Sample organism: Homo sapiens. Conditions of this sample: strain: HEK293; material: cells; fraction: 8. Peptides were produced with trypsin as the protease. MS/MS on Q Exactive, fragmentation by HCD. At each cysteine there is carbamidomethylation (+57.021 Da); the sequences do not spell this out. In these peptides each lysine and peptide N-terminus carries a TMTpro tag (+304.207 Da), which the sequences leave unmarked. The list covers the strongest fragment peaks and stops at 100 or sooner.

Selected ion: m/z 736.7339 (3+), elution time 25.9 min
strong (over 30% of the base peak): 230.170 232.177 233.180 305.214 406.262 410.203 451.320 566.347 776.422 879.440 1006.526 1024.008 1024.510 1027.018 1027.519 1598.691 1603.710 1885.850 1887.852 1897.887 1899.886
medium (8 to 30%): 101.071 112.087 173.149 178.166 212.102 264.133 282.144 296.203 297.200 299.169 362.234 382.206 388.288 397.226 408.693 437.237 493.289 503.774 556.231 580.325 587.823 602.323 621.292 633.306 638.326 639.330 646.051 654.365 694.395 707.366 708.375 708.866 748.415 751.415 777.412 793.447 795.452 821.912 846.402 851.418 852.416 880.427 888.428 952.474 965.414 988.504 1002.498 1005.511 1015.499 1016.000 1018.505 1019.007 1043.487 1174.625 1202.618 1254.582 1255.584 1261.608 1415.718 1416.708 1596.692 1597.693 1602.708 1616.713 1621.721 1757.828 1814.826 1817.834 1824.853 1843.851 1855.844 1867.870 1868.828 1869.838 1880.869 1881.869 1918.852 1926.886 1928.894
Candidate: TSSGRPPSQPNTQDK 0.99
Formula: C80[13C]14H156N24[15N]4O32; Precursor error: +0.3 ppm; Explained intensity: 27%; Bond coverage: 9 of 14; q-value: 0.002; Protein: Cip1-interacting zinc finger protein (CIZ1, Q9ULV3); Species: Homo sapiens; Observed mass: 2207.180 Da; Termini: one end was not made by the enzyme; Residues whose order the peaks leave open: G4-R5, P6-Q9, P10-N11
Assignments: 101.071: imm Q; 112.087: imm R-NH3; 264.133: internal-PPS-H2O; 282.144: internal-PPS; 305.214: tag ion; 397.226: b5^2; 406.262: b1; 410.203: internal-PPSQ; 437.237: b6-NH3^2; 451.320: y1; 493.289: b2; 503.774: y6^2; 556.231: internal-PNTQD; 566.347: y2; 580.325: b3; 602.323: y8-H2O^2; 694.395: y3; 707.366: b11^2; 708.375: y10^2; 776.422: b5-NH3; 777.412: y11-H2O^2; 793.447: b5; 795.452: y4; 879.440: b14^2